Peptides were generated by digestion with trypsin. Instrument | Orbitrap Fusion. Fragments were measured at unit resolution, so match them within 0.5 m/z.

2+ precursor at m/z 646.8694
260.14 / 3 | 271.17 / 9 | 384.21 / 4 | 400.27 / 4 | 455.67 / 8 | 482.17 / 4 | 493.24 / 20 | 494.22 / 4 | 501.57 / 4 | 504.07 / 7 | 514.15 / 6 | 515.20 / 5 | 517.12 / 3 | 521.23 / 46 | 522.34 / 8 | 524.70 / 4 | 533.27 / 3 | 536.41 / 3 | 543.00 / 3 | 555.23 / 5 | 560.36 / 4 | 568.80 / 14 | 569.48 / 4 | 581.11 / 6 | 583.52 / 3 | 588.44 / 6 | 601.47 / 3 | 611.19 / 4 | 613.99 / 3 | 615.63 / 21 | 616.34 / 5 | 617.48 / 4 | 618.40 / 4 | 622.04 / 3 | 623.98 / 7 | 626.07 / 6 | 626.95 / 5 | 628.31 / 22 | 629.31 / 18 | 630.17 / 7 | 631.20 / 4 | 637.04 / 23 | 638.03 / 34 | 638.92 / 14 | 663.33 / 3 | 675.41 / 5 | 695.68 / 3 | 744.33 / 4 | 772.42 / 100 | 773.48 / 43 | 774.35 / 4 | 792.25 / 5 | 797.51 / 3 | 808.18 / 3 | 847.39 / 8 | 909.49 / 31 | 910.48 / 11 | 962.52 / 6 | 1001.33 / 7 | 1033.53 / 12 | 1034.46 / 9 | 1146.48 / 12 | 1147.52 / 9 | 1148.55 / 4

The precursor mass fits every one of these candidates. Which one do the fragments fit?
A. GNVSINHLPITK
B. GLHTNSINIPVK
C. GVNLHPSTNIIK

Selected: C, GVNLHPSTNIIK.

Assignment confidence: secure, 99%
Peak assignments: 260.14 [y2] | 271.17 [b3] | 384.21 [b4] | 455.67 [y8²⁺] | 493.24 [a5] | 521.23 [b5] | 522.34 [b5 iso1] | 568.80 [y10²⁺] | 588.44 [y5] | 638.03 [parent-H2O²⁺] | 675.41 [y6] | 772.42 [y7] | 773.48 [y7 iso1] | 909.49 [y8] | 910.48 [y8 iso1] | 1033.53 [b10] | 1034.46 [b10 iso1] | 1146.48 [b11] | 1147.52 [b11 iso1]